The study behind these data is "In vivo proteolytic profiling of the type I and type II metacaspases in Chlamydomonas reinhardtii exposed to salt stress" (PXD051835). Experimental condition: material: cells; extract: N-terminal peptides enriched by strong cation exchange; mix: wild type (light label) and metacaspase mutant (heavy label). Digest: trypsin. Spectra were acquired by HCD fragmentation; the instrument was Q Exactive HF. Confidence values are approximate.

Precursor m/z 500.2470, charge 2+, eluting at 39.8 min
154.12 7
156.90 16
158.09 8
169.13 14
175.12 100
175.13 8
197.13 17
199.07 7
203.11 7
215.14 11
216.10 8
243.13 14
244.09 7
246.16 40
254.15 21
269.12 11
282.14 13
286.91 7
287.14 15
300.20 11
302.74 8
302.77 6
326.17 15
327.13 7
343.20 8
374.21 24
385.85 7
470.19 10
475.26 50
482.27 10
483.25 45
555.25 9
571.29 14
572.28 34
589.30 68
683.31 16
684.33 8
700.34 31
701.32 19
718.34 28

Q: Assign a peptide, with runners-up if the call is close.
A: [-17.0265]-QGLENTQAR
Match probability: 0.99

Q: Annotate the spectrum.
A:
  175.12 y1
  246.16 y2
  374.21 y3
  475.26 y4
  589.30 y5
  282.14 b3
  158.09 y1-NH3
  571.29 y5-H2O
  572.28 y5-NH3
  700.34 y6-H2O
  701.32 y6-NH3
  254.15 a3
  215.14 int LE-CO
  216.10 int NT
  243.13 int LE
  244.09 int EN

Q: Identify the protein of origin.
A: ARID domain-containing protein (CHLRE_12g508050v5, A0A2K3D2T6), residues 1156 to 1164.

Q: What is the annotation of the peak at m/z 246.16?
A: m/z 246.16 is due to y2, that is, the last 2 residues (AR), charge 1+.

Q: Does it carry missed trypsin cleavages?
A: No missed cleavages.